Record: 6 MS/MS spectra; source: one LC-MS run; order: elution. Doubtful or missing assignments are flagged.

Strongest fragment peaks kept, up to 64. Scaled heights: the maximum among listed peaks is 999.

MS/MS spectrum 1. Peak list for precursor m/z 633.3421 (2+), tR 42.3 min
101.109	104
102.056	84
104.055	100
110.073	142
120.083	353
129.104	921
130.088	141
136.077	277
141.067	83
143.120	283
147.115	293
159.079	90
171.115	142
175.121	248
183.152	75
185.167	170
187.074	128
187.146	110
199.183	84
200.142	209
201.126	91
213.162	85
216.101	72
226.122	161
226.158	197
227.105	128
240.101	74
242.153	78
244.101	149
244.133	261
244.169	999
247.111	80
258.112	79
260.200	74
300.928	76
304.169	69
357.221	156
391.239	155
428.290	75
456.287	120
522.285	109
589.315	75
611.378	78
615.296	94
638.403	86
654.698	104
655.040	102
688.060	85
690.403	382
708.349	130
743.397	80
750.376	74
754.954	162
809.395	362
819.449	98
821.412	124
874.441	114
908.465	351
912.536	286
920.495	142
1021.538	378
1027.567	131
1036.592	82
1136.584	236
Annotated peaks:
ion	m/z
y1	147.115
y2	244.169
y3	391.239
y4	522.285
y6	708.349
y7	809.395
y8	908.465
y9	1021.538
y10	1136.584
b2	244.133
b3	357.221
b4	456.287
b7	743.397
b8	874.441
y1-H2O	129.104
y1-NH3	130.088
y2-H2O	226.158
b2-H2O	226.122
b2-NH3	227.105
a1	101.109
a4	428.290
internal TG-H2O	141.067
internal TG	159.079
internal IV-CO	185.167
internal GE	187.074
internal VT	201.126
internal IV	213.162
imm(E)	102.056
imm(M)	104.055
imm(F)	120.083
Putative peptide: KDIVTGEMFPK isolated at M+1
Match confidence: 0.99
Modifications: none
Intensity explained: 60%
Measured neutral mass: 1264.670 Da (M+1 peak)

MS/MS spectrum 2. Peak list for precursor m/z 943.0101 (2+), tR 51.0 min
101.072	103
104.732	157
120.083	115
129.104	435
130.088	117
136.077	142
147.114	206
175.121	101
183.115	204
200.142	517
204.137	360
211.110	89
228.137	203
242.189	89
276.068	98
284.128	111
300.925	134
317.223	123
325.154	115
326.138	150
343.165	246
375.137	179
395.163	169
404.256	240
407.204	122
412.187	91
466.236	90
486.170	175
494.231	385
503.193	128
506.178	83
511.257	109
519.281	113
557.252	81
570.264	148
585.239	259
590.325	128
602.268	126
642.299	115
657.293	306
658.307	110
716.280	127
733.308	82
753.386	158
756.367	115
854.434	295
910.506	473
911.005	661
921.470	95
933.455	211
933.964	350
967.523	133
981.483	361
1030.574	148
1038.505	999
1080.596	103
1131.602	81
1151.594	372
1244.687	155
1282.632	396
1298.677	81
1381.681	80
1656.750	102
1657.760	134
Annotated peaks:
ion	m/z
y1	147.114
y2	204.137
y3	317.223
y4	404.256
y5	519.281
y6	590.325
y7	753.386
y8	854.434
y9	967.523
y10	1080.596
y12	1298.677
b2	242.189
b9	1030.574
b10	1131.602
y1-H2O	129.104
y1-NH3	130.088
parent-CH4SO 2+	910.506
imm(Y)	136.077
parent-CH4SO 2+ M+1	911.005
Putative peptide: KLTNEAM(+15.99)LITYADSLGK isolated at M+1
Match confidence: 0.99
Modifications: oxidation on M7
Intensity explained: 32%
Measured neutral mass: 1884.006 Da (M+1 peak)

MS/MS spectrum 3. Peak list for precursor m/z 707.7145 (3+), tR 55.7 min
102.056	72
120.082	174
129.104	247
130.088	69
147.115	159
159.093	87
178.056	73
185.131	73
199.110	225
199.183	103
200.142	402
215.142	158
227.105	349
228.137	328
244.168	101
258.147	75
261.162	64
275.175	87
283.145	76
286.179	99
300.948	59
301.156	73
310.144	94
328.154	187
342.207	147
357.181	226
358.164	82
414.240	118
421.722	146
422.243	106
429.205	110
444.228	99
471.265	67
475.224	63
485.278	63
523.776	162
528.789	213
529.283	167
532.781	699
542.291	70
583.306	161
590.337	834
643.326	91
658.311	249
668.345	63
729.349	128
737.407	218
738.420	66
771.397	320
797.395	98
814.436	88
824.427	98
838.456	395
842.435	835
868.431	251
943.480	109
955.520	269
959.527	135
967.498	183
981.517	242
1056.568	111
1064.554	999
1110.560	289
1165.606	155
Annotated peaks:
ion	m/z
y1	147.115
y2	275.175
y3	422.243
y5	590.337
y6	737.407
y7	838.456
y8	967.498
y9	1064.554
y9 2+	532.781
y10	1165.606
y10 2+	583.306
b3	301.156
b4	414.240
b6	658.311
b7	771.397
b8	842.435
b8 2+	421.722
b9	955.520
b10	1056.568
b10 2+	528.789
y1-H2O	129.104
y1-NH3	130.088
y2-NH3	258.147
y9-H2O 2+	523.776
b3-H2O	283.145
b4-NH3 2+	199.110
b8-H2O	824.427
a8	814.436
internal IA	185.131
internal IT	215.142
internal PE	227.105
internal AIT	286.179
internal TPE-H2O	310.144
internal TPE	328.154
internal IDE	358.164
internal DEIA	429.205
internal PAFQ	444.228
internal PETF	475.224
imm(E)	102.056
imm(F)	120.082
Putative peptide: DGKIDEIAITPETFPAFQK isolated at M+1
Match confidence: 0.99
Modifications: none
Intensity explained: 72%
Species: Leuconostoc gelidum
Measured neutral mass: 2120.122 Da (M+1 peak)

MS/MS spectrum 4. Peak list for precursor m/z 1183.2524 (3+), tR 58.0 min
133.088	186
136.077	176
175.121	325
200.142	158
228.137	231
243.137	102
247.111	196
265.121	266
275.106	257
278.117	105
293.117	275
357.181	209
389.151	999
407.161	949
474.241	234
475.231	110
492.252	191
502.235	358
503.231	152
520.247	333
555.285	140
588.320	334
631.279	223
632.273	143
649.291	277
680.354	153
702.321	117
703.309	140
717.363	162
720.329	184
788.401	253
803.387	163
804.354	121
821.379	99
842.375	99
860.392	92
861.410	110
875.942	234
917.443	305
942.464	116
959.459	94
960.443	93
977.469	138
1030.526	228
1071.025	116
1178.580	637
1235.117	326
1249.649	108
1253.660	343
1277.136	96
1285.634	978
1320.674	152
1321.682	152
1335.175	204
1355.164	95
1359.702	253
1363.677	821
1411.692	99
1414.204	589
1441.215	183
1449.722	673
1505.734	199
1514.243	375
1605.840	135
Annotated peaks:
ion	m/z
y1	175.121
y5	588.320
y6	717.363
y7	788.401
y8	917.443
y9	1030.526
y12	1359.702
y12 2+	680.354
y14	1605.840
y16 2+	942.464
y18 2+	1071.025
y20 2+	1178.580
y21 2+	1235.117
y22 2+	1285.634
y23 2+	1335.175
y24 2+	1363.677
y25 2+	1414.204
y26 2+	1449.722
y27 2+	1514.243
b2	293.117
b3	407.161
b4	520.247
b5	649.291
b6	720.329
b7	821.379
b9	977.469
y22-NH3 2+	1277.136
y24-NH3 2+	1355.164
y26-NH3 2+	1441.215
y27-NH3 2+	1505.734
b2-H2O	275.106
b3-H2O	389.151
b4-H2O	502.235
b5-H2O	631.279
b6-H2O	702.321
b6-NH3	703.309
b7-NH3	804.354
b8-H2O	860.392
b9-H2O	959.459
b9-NH3	960.443
a2	265.121
a4	492.252
internal NL-CO	200.142
internal NL	228.137
internal LE	243.137
internal YN	278.117
internal NLE	357.181
imm(Y)	136.077
Putative peptide: EYNLEATGVTLSQEQYDFVSNKIEAEGLQDR isolated at M+1
Match confidence: 0.99
Modifications: none
Intensity explained: 84%
Species: Leuconostoc gelidum
Measured neutral mass: 3546.735 Da (M+1 peak)

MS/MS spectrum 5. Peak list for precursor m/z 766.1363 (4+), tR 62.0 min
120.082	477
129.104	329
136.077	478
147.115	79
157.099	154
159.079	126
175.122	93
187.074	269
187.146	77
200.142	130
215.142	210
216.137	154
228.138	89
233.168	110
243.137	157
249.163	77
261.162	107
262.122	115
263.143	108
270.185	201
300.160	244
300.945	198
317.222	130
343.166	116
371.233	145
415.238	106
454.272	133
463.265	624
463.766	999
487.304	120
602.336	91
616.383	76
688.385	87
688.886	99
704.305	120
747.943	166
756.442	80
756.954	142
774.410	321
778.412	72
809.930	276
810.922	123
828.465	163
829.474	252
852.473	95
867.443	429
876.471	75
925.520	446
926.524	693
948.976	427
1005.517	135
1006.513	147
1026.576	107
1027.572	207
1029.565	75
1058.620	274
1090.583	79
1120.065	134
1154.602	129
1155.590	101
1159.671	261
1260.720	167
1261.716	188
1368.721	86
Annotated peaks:
ion	m/z
y1	175.122
y4	487.304
y5	602.336
y7	852.473
y9	1090.583
y12 2+	688.385
y14 2+	774.410
y15 2+	809.930
y16 2+	867.443
y17 2+	948.976
y18 2+	1005.517
y20 2+	1120.065
b2	187.074
b3	300.160
a2	159.079
internal NLD	343.166
imm(F)	120.082
imm(Y)	136.077
y12 2+ M+1	688.886
Putative peptide: GEIFFNLDNLYDAGDTALTHHIDQALR isolated at M+2
Match confidence: 0.75
Competing matches: GEIFFN(+0.98)LDNLYDAGDTALTHHIDQALR isolated at M+1 (0.20)
The 1 Da shift has two readings: isotope or deamidation.
Measured neutral mass: 3060.516 Da (M+2 peak)

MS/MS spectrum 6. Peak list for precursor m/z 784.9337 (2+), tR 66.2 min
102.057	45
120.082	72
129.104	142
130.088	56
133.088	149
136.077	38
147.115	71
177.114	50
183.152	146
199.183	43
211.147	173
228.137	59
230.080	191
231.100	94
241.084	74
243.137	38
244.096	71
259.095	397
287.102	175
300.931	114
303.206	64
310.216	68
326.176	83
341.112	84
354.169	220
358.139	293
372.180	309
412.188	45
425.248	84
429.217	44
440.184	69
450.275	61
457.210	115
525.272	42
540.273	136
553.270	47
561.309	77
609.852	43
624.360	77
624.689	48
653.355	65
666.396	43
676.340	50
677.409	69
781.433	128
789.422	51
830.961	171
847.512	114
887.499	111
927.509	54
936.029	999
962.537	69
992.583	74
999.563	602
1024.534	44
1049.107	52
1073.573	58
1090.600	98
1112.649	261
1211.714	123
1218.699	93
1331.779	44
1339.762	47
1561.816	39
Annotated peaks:
ion	m/z
y1	147.115
y5	561.309
y6	676.340
y7	789.422
y9	999.563
y10	1112.649
y11	1211.714
b2	230.080
b3	287.102
b4	358.139
b5	457.210
y1-H2O	129.104
y1-NH3	130.088
b4-NH3	341.112
b5-NH3	440.184
b6-NH3	553.270
a5	429.217
internal GAV	228.137
internal DGA	244.096
internal VLP	310.216
imm(F)	120.082
Putative peptide: NDGAVLPILDLN(-17.03)GFK
Match confidence: 0.70
Measured neutral mass: 1567.853 Da

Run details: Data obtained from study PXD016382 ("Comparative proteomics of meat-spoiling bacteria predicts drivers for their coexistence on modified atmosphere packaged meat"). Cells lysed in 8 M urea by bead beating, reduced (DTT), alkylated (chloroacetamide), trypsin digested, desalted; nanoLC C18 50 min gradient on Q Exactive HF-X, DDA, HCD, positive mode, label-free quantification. The sample: material: bacterial cells; medium: meat simulation medium; time: exponential growth phase. Digestion was done with trypsin. Instrument used: Q Exactive HF-X. Fragmentation used: HCD.